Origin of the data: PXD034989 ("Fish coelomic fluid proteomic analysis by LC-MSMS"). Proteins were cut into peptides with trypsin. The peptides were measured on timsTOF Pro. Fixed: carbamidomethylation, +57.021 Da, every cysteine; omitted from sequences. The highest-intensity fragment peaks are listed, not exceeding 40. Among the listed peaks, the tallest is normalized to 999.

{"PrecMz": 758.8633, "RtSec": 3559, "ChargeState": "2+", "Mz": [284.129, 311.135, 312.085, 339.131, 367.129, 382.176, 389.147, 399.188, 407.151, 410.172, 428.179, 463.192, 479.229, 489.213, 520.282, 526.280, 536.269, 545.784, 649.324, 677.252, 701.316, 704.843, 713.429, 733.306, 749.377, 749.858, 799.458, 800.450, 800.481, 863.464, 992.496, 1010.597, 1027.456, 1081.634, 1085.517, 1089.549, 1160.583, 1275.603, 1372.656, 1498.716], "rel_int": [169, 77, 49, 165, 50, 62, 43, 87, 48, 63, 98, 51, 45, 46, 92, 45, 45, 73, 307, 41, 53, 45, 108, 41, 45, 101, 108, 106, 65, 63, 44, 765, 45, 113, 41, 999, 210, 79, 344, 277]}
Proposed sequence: SGPDAPETIEMELK [confident, 99%]
Modified residues: none
Molecular formula: C64H105N15O25S
Calculated mass: 1515.7127 Da
Share of listed intensity explained: 52%
Observed mass: 1515.712 Da
Residues whose order the peaks leave open: S1-G2, T8-I9, M11-K14
Ion assignments: y(4) (520.282), y(5) (649.324), y(7) (863.464), y(8) (992.496), y(9) (1089.549), y(10) (1160.583), y(11) (1275.603), y(12) (1372.656), b(5) (428.179), y(9)-H2O^2 (536.269), b(4)-H2O (339.131), b(5)-H2O (410.172), parent-H2O^2 (749.858), int. APET (399.188), int. PETIEM (701.316)